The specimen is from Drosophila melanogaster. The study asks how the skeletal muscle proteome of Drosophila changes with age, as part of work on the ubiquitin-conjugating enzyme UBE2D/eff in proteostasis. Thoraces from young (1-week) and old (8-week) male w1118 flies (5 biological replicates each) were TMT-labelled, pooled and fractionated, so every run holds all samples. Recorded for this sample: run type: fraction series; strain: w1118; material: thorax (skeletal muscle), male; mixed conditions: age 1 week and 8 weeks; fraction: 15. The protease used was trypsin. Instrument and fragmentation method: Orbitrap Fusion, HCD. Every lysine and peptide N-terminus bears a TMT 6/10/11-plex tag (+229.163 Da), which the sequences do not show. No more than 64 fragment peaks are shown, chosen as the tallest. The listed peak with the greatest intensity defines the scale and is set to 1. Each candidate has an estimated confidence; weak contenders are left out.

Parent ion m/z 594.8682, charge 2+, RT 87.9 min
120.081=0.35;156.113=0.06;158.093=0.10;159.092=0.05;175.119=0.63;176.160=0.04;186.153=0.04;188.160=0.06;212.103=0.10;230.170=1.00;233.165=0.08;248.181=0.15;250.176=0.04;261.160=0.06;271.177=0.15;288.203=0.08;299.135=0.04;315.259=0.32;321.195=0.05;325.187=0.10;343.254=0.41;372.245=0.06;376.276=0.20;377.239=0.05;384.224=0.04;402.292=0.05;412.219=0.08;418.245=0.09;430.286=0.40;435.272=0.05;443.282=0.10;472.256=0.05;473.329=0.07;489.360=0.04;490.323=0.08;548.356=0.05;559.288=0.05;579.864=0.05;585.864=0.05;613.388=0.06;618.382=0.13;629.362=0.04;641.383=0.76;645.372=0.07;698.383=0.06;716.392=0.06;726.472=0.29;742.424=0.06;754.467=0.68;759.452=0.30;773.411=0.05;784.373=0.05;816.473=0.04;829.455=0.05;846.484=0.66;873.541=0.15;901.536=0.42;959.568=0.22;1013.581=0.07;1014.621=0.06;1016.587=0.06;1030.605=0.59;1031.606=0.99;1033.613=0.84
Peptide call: ISPNLFLR, 0.99
Calculated monoisotopic mass: 1187.7229 Da; Explained intensity: 64%; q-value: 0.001
Marked peaks:
| m/z | ion |
|---|---|
| 120.081 | immonium F |
| 158.093 | y1-NH3 |
| 175.119 | y1 |
| 212.103 | internal PN |
| 230.170 | cleaved tag |
| 233.165 | internal LF-CO |
| 261.160 | internal LF |
| 271.177 | y2-NH3 |
| 288.203 | y2 |
| 299.135 | internal SPN |
| 315.259 | a1 |
| 325.187 | internal PNL |
| 343.254 | b1 |
| 402.292 | a2 |
| 412.219 | internal SPNL |
| 418.245 | y3-NH3 |
| 430.286 | b2 |
| 435.272 | y3 |
| 472.256 | internal PNLF |
| 548.356 | y4 |
| 585.864 | precursor-H2O^2+ |
| 613.388 | a4 |
| 641.383 | b4 |
| 645.372 | y5-NH3 |
| 726.472 | a5 |
| 742.424 | y6-NH3 |
| 754.467 | b5 |
| 759.452 | y6 |
| 829.455 | y7-NH3 |
| 846.484 | y7 |
| 873.541 | a6 |
| 901.536 | b6 |
| 1014.621 | b7 |